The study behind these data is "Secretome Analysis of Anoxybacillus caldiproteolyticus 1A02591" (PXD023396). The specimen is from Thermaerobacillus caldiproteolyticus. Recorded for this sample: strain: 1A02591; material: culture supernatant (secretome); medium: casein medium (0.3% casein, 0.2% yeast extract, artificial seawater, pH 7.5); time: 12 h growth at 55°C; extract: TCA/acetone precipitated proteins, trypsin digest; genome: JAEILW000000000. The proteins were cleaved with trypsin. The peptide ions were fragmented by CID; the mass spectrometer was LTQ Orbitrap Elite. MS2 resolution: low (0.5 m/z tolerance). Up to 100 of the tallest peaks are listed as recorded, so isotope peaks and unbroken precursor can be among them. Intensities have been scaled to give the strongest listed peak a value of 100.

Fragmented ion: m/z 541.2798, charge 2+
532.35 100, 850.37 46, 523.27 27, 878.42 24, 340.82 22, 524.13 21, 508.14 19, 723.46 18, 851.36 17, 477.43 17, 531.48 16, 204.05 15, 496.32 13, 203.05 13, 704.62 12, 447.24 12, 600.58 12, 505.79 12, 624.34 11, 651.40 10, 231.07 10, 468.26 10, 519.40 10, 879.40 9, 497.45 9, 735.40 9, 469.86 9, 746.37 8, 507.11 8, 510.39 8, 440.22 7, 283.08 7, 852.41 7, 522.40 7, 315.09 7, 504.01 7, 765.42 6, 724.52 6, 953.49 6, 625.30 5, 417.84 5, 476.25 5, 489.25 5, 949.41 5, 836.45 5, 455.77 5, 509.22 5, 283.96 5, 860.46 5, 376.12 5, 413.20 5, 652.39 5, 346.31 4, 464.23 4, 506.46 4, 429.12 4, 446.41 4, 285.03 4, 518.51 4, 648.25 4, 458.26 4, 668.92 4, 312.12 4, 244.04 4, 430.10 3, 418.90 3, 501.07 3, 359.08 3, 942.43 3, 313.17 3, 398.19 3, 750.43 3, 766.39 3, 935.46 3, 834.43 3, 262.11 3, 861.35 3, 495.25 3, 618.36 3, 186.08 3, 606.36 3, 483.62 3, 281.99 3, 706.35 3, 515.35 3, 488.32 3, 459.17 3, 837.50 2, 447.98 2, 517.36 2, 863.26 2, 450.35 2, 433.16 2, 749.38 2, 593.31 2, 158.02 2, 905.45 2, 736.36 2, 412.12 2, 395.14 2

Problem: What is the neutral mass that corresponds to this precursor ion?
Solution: Neutral mass: 1080.545 Da; formula: (m/z − 1.00728) × 2.

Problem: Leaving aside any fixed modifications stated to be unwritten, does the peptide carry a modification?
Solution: None to report.

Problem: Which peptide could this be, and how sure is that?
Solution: AGTEVKYEGK [0.99]

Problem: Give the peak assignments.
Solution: y2 204.05, b4 359.08, b5-H2O 440.22, b5 458.26, b9++ or y8-H2O++ 468.26, y8++ 477.43, y4 496.32, y9++ 505.79, prec-H2O++ 532.35, y5-H2O 606.36, y5 624.34, y5 13C 625.30, y6 723.46, y6 13C 724.52, b7 749.38, y7-H2O 834.43, a8 850.37, b8-H2O 860.46, b8 878.42, b8 13C 879.40, y8 953.49

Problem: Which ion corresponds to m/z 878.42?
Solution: m/z 878.42: b8, the first 8 residues (AGTEVKYE), charge 1+.